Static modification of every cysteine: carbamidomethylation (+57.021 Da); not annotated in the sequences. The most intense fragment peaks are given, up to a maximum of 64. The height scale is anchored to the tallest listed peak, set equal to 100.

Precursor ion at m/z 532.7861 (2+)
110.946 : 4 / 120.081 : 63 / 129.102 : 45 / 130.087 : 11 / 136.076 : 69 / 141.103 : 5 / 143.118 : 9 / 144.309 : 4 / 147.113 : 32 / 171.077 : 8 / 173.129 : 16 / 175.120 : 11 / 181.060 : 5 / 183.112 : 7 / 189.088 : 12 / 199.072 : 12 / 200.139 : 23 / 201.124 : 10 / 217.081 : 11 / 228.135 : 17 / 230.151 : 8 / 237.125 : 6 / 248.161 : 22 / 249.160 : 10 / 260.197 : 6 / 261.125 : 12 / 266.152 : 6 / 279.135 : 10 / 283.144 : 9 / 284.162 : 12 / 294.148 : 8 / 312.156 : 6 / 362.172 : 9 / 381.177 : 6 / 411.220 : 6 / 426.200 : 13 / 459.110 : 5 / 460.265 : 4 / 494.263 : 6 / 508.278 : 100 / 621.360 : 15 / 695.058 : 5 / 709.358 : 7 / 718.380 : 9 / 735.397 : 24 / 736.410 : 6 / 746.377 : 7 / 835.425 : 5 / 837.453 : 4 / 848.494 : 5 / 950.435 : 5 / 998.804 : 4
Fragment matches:
| m/z | ion |
|---|---|
| 147.11 | y1 +K |
| 248.16 | y2 +T |
| 411.22 | y3 +Y |
| 508.28 | y4 +P |
| 621.36 | y5 +I |
| 735.40 | y6 +N |
| 848.49 | y7 +I |
| 217.08 | b2 +ES |
| 129.10 | y1-18 |
| 130.09 | y1-17 |
| 230.15 | y2-18 |
| 718.38 | y6-17 |
| 199.07 | b2-18 |
| 312.16 | b3-18 |
| 426.20 | b4-18 |
| 189.09 | a2 |
| 173.13 | internal SI-28 |
| 183.11 | internal SI-18 |
| 200.14 | internal IN-28 |
| 201.12 | internal SI |
| 228.14 | internal IN |
| 261.13 | internal PY |
| 362.17 | internal PYT |
| 136.08 | Imm-Y |
Sequences that fit: {"ESINIPYTK": "firm, 99%"}
Mods: none
Mass error: +2.5 ppm
Intensity explained: 67%
Cleavages seen: 7 of 8
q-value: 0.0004
Precursor neutral mass: 1063.558 Da

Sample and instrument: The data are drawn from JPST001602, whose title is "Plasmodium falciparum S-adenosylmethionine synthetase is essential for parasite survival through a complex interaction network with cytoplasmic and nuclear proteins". The digestion used trypsin. Method used for fragmentation: HCD.